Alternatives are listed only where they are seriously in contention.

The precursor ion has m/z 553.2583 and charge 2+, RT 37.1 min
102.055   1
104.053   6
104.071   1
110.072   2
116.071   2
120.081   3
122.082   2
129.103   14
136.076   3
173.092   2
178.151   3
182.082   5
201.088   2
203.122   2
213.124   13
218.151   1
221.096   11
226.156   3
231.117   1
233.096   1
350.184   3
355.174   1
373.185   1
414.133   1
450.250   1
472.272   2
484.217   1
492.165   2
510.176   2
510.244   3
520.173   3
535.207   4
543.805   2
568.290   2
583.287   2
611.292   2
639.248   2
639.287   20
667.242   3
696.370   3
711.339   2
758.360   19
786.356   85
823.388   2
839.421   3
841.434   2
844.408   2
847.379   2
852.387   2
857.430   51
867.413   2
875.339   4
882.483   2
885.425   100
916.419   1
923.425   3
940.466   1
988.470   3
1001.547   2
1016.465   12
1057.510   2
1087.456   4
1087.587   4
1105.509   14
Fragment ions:
102.06 → imm. E
104.05 → imm. M
110.07 → imm. H
120.08 → imm. F
203.12 → internal VM-CO
221.10 → y2
231.12 → internal VM
355.17 → b3-H2O
373.19 → b3
510.24 → b4
611.29 → a5
639.29 → b5
758.36 → a6
786.36 → b6
857.43 → a7
867.41 → b7-H2O
885.43 → b7
988.47 → a8
1016.47 → b8
1105.51 → precursor
Best match: SERHEFVMA
Match confidence: 99%
PTMs: none; Theoretical neutral mass: 1104.5022 Da; Share of listed intensity explained: 73%; Cleavages seen: 6 of 8; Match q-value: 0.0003; Taxon: Homo sapiens; Order taken from the database: S1-R3

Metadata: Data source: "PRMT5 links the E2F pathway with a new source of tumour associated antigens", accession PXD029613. The sample is from Homo sapiens. Sample details: strain: HCT116; material: colon cancer cells. These peptides were analyzed without prior protease digestion. Data were collected on Orbitrap Fusion Lumos.